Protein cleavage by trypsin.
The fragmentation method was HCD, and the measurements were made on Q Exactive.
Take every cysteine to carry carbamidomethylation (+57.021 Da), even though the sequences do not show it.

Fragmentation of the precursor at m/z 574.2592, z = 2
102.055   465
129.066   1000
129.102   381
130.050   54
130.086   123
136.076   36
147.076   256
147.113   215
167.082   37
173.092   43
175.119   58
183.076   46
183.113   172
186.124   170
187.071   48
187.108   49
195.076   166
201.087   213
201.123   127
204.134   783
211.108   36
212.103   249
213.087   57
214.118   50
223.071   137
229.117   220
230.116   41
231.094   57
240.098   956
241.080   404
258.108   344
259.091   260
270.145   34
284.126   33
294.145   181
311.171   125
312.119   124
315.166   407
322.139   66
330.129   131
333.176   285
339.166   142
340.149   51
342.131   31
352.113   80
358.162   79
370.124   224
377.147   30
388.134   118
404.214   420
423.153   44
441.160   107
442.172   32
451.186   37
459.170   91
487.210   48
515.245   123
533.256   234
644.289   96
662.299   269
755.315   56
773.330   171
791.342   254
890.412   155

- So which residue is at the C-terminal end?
  Lysine (K).

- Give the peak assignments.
  147.11: y1; 204.13: y2; 333.18: y3; 404.21: y4; 533.26: y5; 662.30: y6; 791.34: y7; 890.41: y8; 258.11: b2; 129.10: y1-H2O; 130.09: y1-NH3; 186.12: y2-H2O; 187.11: y2-NH3; 315.17: y3-H2O; 515.25: y5-H2O; 644.29: y6-H2O; 773.33: y7-H2O; 240.10: b2-H2O; 241.08: b2-NH3; 339.17: b3-H2O; 340.15: b3-NH3; 102.06: a1; 230.12: a2; 173.09: int(EA-CO); 183.08: int(EA-H2O); 187.07: int(EG); 201.09: int(EA); 201.12: int(VE-CO); 211.11: int(VE-H2O); 229.12: int(VE); 259.09: int(EE); 312.12: int(EEA-H2O); 330.13: int(EEA); 358.16: int(VEE); 370.12: int(EEE-H2O); 388.13: int(EEE); 459.17: int(EEEA)

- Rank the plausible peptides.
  {"EQVEEEAEGK": 0.99}

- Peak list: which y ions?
  y1, y2, y3, y4, y5, y6, y7 and y8.

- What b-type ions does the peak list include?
  b2.

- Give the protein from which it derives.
  Myosin heavy chain, muscle (Mhc, P05661), residues 1344 to 1353; it is shared, with other genes numbering 1.